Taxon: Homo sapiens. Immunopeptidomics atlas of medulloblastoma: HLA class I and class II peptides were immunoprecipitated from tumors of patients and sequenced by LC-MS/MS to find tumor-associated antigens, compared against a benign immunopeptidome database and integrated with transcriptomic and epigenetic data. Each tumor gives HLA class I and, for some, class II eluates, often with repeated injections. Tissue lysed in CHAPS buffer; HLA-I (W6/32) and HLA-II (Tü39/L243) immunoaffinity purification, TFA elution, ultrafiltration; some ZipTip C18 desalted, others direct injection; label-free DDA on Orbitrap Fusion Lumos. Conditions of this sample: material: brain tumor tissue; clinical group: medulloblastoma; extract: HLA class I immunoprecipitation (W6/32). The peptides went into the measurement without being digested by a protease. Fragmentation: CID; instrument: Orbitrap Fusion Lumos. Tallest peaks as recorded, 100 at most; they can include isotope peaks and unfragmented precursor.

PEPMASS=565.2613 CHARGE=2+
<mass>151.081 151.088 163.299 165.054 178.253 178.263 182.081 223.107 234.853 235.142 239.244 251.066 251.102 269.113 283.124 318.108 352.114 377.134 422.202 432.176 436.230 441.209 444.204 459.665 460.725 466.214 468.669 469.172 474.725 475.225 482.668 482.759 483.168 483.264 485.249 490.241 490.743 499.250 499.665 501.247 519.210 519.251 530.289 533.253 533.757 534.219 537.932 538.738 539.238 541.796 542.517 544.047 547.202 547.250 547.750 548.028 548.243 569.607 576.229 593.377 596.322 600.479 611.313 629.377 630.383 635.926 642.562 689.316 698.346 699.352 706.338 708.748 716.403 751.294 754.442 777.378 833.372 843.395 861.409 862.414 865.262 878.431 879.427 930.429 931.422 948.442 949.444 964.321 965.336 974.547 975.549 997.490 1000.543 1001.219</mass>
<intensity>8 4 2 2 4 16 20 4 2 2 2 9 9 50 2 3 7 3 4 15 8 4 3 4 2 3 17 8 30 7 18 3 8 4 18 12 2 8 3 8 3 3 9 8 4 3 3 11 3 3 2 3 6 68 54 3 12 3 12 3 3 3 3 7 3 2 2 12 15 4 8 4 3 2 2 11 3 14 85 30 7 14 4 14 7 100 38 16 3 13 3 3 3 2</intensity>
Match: QPAGSLGSYSY
P(correct): 98%
Modified residues: none; Elemental formula: C50H72N12O18; Calculated monoisotopic mass: 1128.5088 Da; Precursor mass error: -0.6 ppm; Explained intensity: 43%; Bonds covered: 7 of 10; Order taken from the database: Q1-A3, G4-S5
Annotated peaks:
182.081	y1
269.113	y2
432.176	y3
519.210	y4
576.229	y5
689.316	y6
833.372	y8
441.209	b5
611.313	b7
698.346	b8
861.409	b9
948.442	b10
251.102	y2-H2O
843.395	b9-H2O
930.429	b10-H2O
699.352	b8 13C
862.414	b9 13C
949.444	b10 13C